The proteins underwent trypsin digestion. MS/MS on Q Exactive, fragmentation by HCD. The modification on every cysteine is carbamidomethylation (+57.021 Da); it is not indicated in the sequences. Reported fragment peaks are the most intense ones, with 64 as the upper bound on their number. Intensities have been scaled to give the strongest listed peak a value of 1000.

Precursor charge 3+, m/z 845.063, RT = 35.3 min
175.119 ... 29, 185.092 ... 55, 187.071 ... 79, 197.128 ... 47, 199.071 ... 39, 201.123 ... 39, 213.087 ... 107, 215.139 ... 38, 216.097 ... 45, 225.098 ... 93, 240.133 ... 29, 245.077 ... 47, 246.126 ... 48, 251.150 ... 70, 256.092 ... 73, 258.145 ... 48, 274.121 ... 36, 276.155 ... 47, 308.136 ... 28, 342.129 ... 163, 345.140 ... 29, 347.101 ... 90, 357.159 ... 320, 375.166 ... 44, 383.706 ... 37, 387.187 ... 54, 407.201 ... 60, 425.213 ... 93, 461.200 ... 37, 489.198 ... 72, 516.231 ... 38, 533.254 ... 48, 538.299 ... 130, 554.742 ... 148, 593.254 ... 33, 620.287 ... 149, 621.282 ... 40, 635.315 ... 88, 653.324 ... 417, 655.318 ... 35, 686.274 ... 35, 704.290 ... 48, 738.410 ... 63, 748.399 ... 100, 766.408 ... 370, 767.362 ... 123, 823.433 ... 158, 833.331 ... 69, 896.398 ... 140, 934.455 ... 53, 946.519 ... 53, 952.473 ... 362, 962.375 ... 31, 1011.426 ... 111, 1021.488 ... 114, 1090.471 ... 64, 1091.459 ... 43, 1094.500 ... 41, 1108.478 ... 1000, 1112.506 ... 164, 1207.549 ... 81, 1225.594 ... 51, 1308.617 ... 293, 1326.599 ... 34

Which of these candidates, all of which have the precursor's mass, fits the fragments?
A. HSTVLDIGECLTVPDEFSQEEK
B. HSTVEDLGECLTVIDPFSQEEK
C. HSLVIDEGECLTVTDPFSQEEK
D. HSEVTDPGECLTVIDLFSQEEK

A
How many b and y ions does each candidate match? 19 for A, 7 for B, 5 for C and 5 for D.

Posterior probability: 99%
Ion assignments:
- 276.155: y2 +EK
- 533.254: y4 +QE
- 620.287: y5 +S
- 767.362: y6 +F
- 896.398: y7 +E
- 1011.426: y8 +D
- 1108.478: y9 +P
- 554.742: y9^2
- 1207.549: y10 +V
- 225.098: b2 +HS
- 425.213: b4 +TV
- 538.299: b5 +L
- 653.324: b6 +D
- 766.408: b7 +I
- 383.706: b7^2
- 823.433: b8 +G
- 952.473: b9 +E
- 1112.506: b10 +C
- 1225.594: b11 +L
- 258.145: y2-H2O
- 387.187: y3-H2O
- 516.231: y4-NH3
- 1090.471: y9-H2O
- 1091.459: y9-NH3
- 308.136: b3-H2O
- 407.201: b4-H2O
- 635.315: b6-H2O
- 748.399: b7-H2O
- 934.455: b9-H2O
- 1094.500: b10-H2O
- 738.410: a7
- 185.092: int(PD-CO)
- 187.071: int(GE)
- 197.128: int(VP)
- 201.123: int(TV)
- 213.087: int(PD)
- 215.139: int(LT)
- 216.097: int(SQ)
- 245.077: int(DE)
- 246.126: int(CL-CO)
- 274.121: int(CL)
- 342.129: int(PDE)
- 345.140: int(SQE)
- 347.101: int(GEC)
- 357.159: int(CLT-H2O)
- 375.166: int(CLT)
- 489.198: int(PDEF)
- 704.290: int(PDEFSQ)